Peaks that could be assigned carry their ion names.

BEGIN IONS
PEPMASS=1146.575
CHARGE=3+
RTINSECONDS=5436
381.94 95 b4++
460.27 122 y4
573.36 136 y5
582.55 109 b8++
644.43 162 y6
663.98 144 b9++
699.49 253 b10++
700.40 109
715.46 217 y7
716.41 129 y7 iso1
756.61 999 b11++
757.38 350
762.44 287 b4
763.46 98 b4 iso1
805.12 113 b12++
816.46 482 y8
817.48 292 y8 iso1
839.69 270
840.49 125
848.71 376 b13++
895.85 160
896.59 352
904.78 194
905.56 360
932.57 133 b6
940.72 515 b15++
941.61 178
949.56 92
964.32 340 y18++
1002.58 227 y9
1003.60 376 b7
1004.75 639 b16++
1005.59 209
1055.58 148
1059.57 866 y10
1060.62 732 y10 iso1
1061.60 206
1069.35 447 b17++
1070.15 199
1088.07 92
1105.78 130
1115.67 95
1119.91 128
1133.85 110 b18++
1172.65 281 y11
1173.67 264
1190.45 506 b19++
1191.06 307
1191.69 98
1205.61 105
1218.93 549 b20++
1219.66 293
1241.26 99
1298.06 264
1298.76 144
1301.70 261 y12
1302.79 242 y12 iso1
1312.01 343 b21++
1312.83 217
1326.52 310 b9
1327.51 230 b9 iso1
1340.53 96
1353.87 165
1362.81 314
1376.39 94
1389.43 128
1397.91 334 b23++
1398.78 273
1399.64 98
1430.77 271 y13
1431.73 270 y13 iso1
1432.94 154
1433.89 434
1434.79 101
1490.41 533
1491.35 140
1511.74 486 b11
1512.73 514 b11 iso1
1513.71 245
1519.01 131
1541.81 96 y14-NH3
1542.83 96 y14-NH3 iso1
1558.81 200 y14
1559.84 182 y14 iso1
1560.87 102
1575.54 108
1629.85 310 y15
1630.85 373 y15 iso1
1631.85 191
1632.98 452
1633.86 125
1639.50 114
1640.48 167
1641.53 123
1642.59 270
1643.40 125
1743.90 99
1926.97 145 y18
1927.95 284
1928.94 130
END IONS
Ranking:
1) [+304.2071]-REGDVAAC[+57.0215]YANPSLAQEELGWTAALGLDR - firm
Modifications: a TMTpro tag on the N-terminus and carbamidomethylation on C8 | Monoisotopic mass: 3436.7006 Da | Intensity explained: 58% | Cleavages seen: 21 of 28 | Protein: UDP-glucose 4-epimerase (GALE, Q14376) | Organism: Homo sapiens | Precursor neutral mass: 3436.703 Da

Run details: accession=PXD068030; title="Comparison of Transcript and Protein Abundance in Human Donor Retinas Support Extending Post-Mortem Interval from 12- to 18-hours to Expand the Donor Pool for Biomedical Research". Sample species: Homo sapiens. Recorded for this sample: material: retina (macular punch inferior to fovea); mixed in multiplex: post-mortem interval 12 h and 18 h, 7 donors; fraction: high pH fraction 23% acetonitrile. Cleaved with trypsin. Instrument: Orbitrap Eclipse (fragmentation by CID). Expect fragment mass errors of up to 0.5 m/z.